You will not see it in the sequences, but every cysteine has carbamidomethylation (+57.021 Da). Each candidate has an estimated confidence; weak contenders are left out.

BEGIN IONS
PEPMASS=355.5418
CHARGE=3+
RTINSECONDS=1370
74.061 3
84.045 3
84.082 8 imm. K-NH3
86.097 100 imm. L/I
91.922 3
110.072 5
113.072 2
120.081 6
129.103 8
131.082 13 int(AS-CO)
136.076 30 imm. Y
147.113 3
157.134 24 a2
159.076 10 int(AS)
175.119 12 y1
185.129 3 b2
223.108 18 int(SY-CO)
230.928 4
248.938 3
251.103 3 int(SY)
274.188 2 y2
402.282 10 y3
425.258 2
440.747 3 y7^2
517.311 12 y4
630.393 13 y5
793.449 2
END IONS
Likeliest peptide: LASYLDKVR
Probability: 99%
Mods: none
Chemical formula: C48H81N13O14
Theoretical neutral mass: 1063.6026 Da
Precursor neutral mass: 1063.604 Da
Order taken from the database: L1-A2, S3-Y4

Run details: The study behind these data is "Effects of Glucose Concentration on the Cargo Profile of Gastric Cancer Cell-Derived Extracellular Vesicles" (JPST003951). The sample is from Mus musculus. The study asks how glucose availability shapes the cargo of extracellular vesicles released by gastric cancer cells. GAN-KP mouse gastric cancer cells were cultured in normal glucose, high glucose or long-term high glucose (a model of chronic diabetes), and EVs from the conditioned media were profiled by proteomics and transcriptomics. The sample: strain: GAN-KP gastric cancer cells; material: extracellular vesicles from conditioned medium. The protease used was trypsin. The peptides were measured on Q Exactive.